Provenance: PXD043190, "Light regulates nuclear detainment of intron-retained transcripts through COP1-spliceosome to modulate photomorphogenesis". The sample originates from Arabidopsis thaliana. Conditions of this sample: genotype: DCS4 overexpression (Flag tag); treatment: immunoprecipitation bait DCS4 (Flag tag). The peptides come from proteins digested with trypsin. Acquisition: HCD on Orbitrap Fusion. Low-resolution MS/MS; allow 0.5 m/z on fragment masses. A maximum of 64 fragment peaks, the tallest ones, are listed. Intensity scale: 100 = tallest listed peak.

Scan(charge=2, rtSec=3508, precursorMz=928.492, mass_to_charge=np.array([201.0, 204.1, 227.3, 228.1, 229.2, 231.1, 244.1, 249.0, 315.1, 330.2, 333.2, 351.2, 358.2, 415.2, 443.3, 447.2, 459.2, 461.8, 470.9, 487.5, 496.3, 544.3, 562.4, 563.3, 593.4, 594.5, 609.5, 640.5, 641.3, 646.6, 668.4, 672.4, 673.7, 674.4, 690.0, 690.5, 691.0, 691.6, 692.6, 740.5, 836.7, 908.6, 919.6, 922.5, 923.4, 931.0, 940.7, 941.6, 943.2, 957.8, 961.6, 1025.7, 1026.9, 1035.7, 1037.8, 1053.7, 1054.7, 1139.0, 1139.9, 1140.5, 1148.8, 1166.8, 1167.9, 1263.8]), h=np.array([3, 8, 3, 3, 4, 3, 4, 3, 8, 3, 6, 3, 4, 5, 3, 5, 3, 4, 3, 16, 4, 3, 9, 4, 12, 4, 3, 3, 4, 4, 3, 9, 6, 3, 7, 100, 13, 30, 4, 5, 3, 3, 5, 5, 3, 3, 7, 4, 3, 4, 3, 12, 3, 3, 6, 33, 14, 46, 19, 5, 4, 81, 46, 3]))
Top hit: EERPEVLSLLPPYEGK (about even, 50%); EERPEVLSLIPPYEGK (about even, 50%)
Mass alone cannot separate the I and L versions.
Observed mass: 1854.969 Da
Annotation (best match):
y2: 204.1
y3: 333.2
y4: 496.3
y5: 593.4
y6: 690.5
b3: 415.2
b5: 641.3
b6: 740.5
b8: 940.7
b9: 1053.7
b10: 1166.8
b11: 1263.8
y3-H2O: 315.1
b7-NH3: 836.7
b8-H2O: 922.5
b9-H2O: 1035.7
b10-H2O: 1148.8
a2: 231.1
a9: 1025.7
prec-H2O++: 919.6
y5 M+1: 594.5
b8-H2O M+1: 923.4
b8 M+1: 941.6
b9 M+1: 1054.7
b10 M+1: 1167.9